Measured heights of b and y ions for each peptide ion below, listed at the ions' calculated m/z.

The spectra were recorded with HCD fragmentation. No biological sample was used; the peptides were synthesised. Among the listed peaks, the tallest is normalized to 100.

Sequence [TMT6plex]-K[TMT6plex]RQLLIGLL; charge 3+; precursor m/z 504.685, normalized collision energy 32
690.976|37% b8^2,
634.434|100% b7^2,
605.924|18% b6^2,
549.382|17% b5^2,
492.840|4% b4^2,
436.298|1% b3^2,
245.186|5% y2,
132.102|18% y1

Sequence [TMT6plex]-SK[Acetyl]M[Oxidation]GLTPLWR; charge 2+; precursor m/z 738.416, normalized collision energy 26
1301.713|15% b9,
1115.633|22% b8,
989.524|7% y8,
905.496|60% b6,
842.488|39% y7,
804.449|23% b5,
672.383|21% y5,
634.343|19% b3,
571.335|54% y4,
501.778|6% b7^2,
487.308|32% b2,
453.252|9% b6^2,
361.198|16% y2,
317.202|32% b1,
175.119|100% y1

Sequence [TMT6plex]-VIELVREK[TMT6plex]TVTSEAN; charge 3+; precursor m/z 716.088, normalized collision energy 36
1078.594|6% y8,
1007.601|12% b14^2,
972.083|62% b13^2,
909.512|26% y14^2,
907.561|18% b12^2,
864.045|15% b11^2,
852.970|9% y13^2,
813.521|12% b10^2,
788.449|21% y12^2,
783.518|18% b5,
763.987|15% b9^2,
731.907|6% y11^2,
713.463|9% b8^2,
684.449|50% b4,
571.365|62% b3,
534.834|12% b7^2,
521.220|6% y5,
470.313|24% b6^2,
442.323|24% b2,
420.173|3% y4,
333.140|6% y3,
329.239|74% b1,
204.098|41% y2,
133.061|100% y1

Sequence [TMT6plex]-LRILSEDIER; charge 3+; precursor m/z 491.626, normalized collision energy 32
1169.709|1% b8,
1056.625|4% b7,
974.515|4% y8,
861.431|6% y7,
748.347|21% y6,
661.315|8% y5,
649.880|34% b9^2,
585.358|17% b8^2,
565.812|1% y9^2,
532.273|11% y4,
528.816|100% b7^2,
471.303|7% b6^2,
417.246|28% y3,
406.781|2% b5^2,
363.265|3% b4^2,
343.254|3% b1,
306.723|1% b3^2,
304.162|3% y2,
250.181|12% b2^2,
175.119|35% y1